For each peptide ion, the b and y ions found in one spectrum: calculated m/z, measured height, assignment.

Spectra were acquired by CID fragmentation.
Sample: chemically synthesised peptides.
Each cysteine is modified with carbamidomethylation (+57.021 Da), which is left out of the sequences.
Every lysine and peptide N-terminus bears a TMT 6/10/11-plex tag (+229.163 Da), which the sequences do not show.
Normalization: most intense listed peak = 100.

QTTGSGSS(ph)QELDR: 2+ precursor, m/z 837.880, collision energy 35
704.378[100] (b5);
660.331[93] (y5);
761.399[80] (b6);
358.229[76] (b1);
1500.642[58] (b12);
403.230[56] (y3);
532.273[56] (y4);
617.346[51] (b4);
560.324[42] (b3);
1272.531[40] (b10);
459.276[38] (b2);
1385.615[33] (b11);
848.431[31] (b7);
1115.437[31] (y10);
1317.532[29] (y12);
971.383[22] (y8);
1216.484[20] (y11);
608.746[16] (y11^2);
659.270[16] (y12^2);
1058.415[16] (y9);
290.146[13] (y2);
414.168[13] (y6^2);
529.711[13] (y9^2);
827.329[13] (y6);
1015.430[13] (b8);
457.684[11] (y7^2);
558.222[11] (y10^2);
1143.488[9] (b9);
486.195[7] (y8^2);
914.362[7] (y7)

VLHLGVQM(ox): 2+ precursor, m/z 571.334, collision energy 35
488.811[100] (b7^2);
848.556[37] (b6);
424.781[27] (b6^2);
375.247[19] (b5^2);
579.382[18] (b3);
692.466[17] (b4);
563.286[13] (y5);
749.487[10] (b5);
442.323[9] (b2);
294.112[8] (y2);
976.614[5] (b7);
329.239[4] (b1);
346.736[4] (b4^2);
450.202[4] (y4);
393.180[3] (y3);
700.345[3] (y6);
813.429[1] (y7)

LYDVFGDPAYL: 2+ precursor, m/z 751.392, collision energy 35
1039.530[100] (b7);
1207.620[73] (b9);
463.255[54] (y4);
720.413[19] (b4);
867.481[19] (b5);
295.165[15] (y2);
635.304[12] (y6);
782.372[12] (y7);
621.345[4] (b3);
924.503[4] (b6)

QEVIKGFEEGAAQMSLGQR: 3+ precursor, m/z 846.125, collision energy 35
823.961[100] (b11^2);
695.411[33] (b8^2);
1181.627[27] (b18^2);
1025.551[23] (y17^2);
819.414[18] (y7);
528.845[16] (b5^2);
759.932[16] (b9^2);
788.443[16] (b10^2);
976.017[16] (y16^2);
1018.510[16] (y10);
1090.073[16] (y18^2);
487.271[15] (b2);
630.889[15] (b7^2);
923.509[14] (b13^2);
586.340[13] (b3);
1147.552[13] (y11);
890.451[11] (y8);
919.475[11] (y15^2);
1032.545[11] (b15^2);
691.356[10] (y6);
699.424[10] (b4);
859.480[10] (b12^2);
989.029[10] (b14^2);
557.355[9] (b6^2);
473.283[8] (y4);
560.315[7] (y5);
1276.595[7] (y12);
358.229[6] (b1);
1117.598[6] (b17^2);
961.488[5] (y9);
1480.685[5] (y14);
638.801[3] (y12^2);
740.846[3] (y14^2);
1089.088[3] (b16^2);
481.248[2] (y9^2);
509.759[2] (y10^2);
712.335[2] (y13^2);
1056.682[2] (b5);
1518.857[2] (b9);
360.199[1] (y3);
1113.703[1] (b6);
1260.772[1] (b7);
1423.663[1] (y13)